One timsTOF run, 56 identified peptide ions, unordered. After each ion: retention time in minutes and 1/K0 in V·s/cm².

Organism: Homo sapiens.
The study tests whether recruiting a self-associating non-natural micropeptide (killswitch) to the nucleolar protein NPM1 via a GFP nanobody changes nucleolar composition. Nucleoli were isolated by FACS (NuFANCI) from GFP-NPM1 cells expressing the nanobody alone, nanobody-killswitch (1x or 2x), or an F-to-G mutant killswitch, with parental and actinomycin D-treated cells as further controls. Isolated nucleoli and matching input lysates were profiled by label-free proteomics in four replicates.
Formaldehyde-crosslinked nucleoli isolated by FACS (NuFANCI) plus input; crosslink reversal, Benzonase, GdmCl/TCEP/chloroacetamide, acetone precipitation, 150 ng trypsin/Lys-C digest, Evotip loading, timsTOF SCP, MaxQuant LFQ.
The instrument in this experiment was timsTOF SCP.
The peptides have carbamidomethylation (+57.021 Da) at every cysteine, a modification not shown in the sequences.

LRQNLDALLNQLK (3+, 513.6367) RT 43.0 min; 1/K0 = 0.818
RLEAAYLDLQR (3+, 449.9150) RT 31.1 min; 1/K0 = 0.756
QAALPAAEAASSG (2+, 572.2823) RT 22.4 min; 1/K0 = 0.883
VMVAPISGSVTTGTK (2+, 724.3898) RT 31.1 min; 1/K0 = 0.985
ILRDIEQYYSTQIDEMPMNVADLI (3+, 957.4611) RT 62.0 min; 1/K0 = 1.027
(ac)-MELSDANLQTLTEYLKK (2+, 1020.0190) RT 58.2 min; 1/K0 = 1.311
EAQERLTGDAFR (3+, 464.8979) RT 20.8 min; 1/K0 = 0.729
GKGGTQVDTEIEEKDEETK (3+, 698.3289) RT 15.2 min; 1/K0 = 0.928
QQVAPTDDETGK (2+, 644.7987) RT 12.3 min; 1/K0 = 0.928
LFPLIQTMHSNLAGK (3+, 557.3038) RT 44.4 min; 1/K0 = 0.779
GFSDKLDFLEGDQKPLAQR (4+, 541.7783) RT 39.5 min; 1/K0 = 0.835
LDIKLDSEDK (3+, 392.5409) RT 25.0 min; 1/K0 = 0.714
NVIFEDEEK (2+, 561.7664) RT 25.0 min; 1/K0 = 0.905
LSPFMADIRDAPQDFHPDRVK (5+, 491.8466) RT 39.1 min; 1/K0 = 0.780
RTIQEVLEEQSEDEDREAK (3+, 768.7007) RT 29.0 min; 1/K0 = 0.987
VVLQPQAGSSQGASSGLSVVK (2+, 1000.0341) RT 32.3 min; 1/K0 = 1.170
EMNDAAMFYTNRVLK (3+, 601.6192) RT 37.8 min; 1/K0 = 0.892
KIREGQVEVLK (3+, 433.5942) RT 17.0 min; 1/K0 = 0.799
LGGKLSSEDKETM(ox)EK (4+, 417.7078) RT 14.1 min; 1/K0 = 0.748
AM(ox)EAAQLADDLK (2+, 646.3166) RT 28.1 min; 1/K0 = 0.958
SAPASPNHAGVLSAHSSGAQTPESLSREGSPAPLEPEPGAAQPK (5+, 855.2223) RT 29.4 min; 1/K0 = 1.093
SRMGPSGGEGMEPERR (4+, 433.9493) RT 13.4 min; 1/K0 = 0.759
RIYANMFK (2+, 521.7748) RT 24.5 min; 1/K0 = 0.882
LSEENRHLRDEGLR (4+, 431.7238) RT 13.7 min; 1/K0 = 0.761
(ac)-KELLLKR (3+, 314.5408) RT 29.0 min; 1/K0 = 0.687
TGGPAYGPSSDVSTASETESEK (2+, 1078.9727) RT 20.9 min; 1/K0 = 1.181
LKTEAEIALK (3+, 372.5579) RT 22.9 min; 1/K0 = 0.746
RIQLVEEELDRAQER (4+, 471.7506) RT 30.2 min; 1/K0 = 0.756
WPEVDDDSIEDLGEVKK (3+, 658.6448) RT 40.1 min; 1/K0 = 0.889
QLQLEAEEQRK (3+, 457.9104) RT 17.8 min; 1/K0 = 0.764
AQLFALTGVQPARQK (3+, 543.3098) RT 36.2 min; 1/K0 = 0.869
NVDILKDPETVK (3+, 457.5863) RT 28.1 min; 1/K0 = 0.797
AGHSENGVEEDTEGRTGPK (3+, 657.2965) RT 11.5 min; 1/K0 = 0.912
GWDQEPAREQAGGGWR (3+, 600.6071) RT 23.3 min; 1/K0 = 0.759
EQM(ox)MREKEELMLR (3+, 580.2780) RT 25.7 min; 1/K0 = 0.829
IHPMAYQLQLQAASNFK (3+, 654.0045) RT 39.7 min; 1/K0 = 0.871
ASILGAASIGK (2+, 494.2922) RT 31.3 min; 1/K0 = 0.839
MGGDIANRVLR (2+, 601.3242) RT 26.3 min; 1/K0 = 0.941
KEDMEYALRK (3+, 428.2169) RT 16.3 min; 1/K0 = 0.729
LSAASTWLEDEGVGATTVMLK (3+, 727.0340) RT 51.3 min; 1/K0 = 0.980
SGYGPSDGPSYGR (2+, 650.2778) RT 17.1 min; 1/K0 = 0.928
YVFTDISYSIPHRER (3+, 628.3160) RT 36.1 min; 1/K0 = 0.865
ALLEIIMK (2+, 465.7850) RT 46.0 min; 1/K0 = 0.776
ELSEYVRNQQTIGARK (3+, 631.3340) RT 20.8 min; 1/K0 = 0.878
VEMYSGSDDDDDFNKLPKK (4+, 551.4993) RT 25.9 min; 1/K0 = 0.819
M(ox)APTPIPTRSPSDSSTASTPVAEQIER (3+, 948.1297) RT 30.4 min; 1/K0 = 1.016
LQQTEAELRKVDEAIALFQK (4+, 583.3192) RT 46.6 min; 1/K0 = 0.824
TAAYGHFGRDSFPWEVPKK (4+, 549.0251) RT 34.2 min; 1/K0 = 0.820
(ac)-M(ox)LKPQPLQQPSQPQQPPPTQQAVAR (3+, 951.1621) RT 30.1 min; 1/K0 = 1.053
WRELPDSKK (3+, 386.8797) RT 14.0 min; 1/K0 = 0.696
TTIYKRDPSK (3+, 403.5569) RT 11.1 min; 1/K0 = 0.736
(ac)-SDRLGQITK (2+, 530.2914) RT 22.0 min; 1/K0 = 0.868
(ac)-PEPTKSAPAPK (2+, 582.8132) RT 14.9 min; 1/K0 = 0.904
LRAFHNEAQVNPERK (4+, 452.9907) RT 14.5 min; 1/K0 = 0.770
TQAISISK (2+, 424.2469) RT 17.3 min; 1/K0 = 0.757
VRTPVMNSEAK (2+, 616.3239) RT 14.9 min; 1/K0 = 0.932